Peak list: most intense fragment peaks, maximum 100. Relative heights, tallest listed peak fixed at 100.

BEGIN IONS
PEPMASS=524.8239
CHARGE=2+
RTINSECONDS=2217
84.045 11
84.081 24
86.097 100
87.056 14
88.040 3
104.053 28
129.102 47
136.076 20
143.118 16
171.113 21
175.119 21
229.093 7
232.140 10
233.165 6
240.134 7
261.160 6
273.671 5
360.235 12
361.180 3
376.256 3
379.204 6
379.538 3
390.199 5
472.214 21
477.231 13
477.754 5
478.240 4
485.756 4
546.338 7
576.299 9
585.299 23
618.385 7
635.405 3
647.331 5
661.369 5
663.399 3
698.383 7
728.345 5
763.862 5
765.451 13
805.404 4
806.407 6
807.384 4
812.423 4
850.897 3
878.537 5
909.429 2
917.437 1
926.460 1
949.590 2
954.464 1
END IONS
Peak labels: 376.26: y(3) +KTK, 618.39: y(5) +IE, 765.45: y(6) +F, 878.54: y(7) +I, 171.11: b(2) +VA, 129.10: y(1)-H2O, 143.12: a(2), 84.05: Imm-E-H2O, 84.08: Imm-K-NH3, 86.10: Imm-L/I
Proposed sequence: VAIFIEKTK
Posterior probability: 99%
Modifications: none
Monoisotopic mass: 1047.6328 Da
Mass error: +0.4 ppm
Intensity explained: 45%
Backbone bonds with an ion: 4 of 8
Taxon: Mus musculus
Stretches of unproven order: V1-A2, I5-E6, K7-K9
Further peaks fit a co-eluting peptide: READLLNNAVSNEK/3 at m/z 524.94, with 390.20: y(3), 472.21: b(4), 477.23: y(4), 576.30: y(5), 585.30: b(5), 698.38: b(6), 812.42: b(7)

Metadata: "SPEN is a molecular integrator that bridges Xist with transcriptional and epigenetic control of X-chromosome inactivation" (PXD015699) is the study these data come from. Source species: Mus musculus. The sample: material: nuclear extract; extract: GFP-trap immunoprecipitate. Digestion of the proteins employed trypsin. Note that the data were acquired on Q Exactive HF-X with HCD fragmentation.